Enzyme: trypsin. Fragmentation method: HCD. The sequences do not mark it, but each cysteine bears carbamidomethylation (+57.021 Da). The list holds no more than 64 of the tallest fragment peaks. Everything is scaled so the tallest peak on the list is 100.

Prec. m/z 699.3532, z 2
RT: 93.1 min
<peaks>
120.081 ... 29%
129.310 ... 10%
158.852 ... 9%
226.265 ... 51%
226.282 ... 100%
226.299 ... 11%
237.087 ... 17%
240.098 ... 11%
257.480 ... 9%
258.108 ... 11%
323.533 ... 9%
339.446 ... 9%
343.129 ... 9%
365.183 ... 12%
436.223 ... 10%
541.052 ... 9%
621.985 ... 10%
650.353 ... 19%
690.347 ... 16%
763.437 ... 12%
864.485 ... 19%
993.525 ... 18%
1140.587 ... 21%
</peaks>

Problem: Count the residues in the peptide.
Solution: Residue count: 12.

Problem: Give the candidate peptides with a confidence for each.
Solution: QEFETLLTAMSK
Match confidence: 99%
Runners-up: n/a

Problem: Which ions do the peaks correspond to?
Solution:
- y3+, 365.183
- y4+, 436.223
- y6+, 650.353
- y7+, 763.437
- y8+, 864.485
- y9+, 993.525
- y10+, 1140.587
- b2+, 258.108
- b2-H2O+, 240.098
- prec-H2O++, 690.347
- imm(F), 120.081

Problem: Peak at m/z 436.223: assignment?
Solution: m/z 436.223 is assigned as y4+, that is, the last 4 residues (AMSK), charge 1+.